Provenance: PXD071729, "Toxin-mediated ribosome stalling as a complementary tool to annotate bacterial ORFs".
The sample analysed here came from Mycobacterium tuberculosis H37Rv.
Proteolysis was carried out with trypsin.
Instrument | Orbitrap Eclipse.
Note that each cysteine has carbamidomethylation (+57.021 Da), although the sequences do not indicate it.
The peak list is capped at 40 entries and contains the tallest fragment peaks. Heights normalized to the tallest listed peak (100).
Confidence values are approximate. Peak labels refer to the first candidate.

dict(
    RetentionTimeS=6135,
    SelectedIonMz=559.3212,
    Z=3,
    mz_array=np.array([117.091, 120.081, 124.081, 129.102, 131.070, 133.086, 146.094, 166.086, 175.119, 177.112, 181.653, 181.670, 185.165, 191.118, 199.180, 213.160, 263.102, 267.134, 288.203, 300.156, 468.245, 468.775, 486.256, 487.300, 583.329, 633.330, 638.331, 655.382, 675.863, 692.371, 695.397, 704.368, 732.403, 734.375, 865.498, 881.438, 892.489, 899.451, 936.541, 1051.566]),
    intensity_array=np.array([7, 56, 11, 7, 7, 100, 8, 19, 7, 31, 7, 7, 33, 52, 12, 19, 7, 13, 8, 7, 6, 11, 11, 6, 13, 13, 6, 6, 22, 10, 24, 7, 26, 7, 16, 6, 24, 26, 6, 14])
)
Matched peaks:
| m/z | ion |
|---|---|
| 175.119 | y1 +R |
| 487.300 | y5 |
| 695.397 | y7 +HA |
| 865.498 | y9 +GL |
| 936.541 | y10 +A |
| 468.775 | y10²⁺ |
| 1051.566 | y11 +D |
| 675.863 | y14²⁺ +GEL |
| 732.403 | y15²⁺ +L |
| 213.160 | b2 +IV |
| 185.165 | a2 |
| 300.156 | int LGE |
Rank 1: IVLGELDAGLHALAAGR [very high]
Monoisotopic mass: 1674.9417 Da | Precursor error: +0.0 ppm | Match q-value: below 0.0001 | Protein match: Peptide synthetase MbtF (Peptide synthase) (mbtF, O05819) | Location: 1179-1195 | Measured neutral mass: 1674.942 Da | Order taken from the database: I1-V2, G4-L6, G9-L10, H11-A12, L13-G16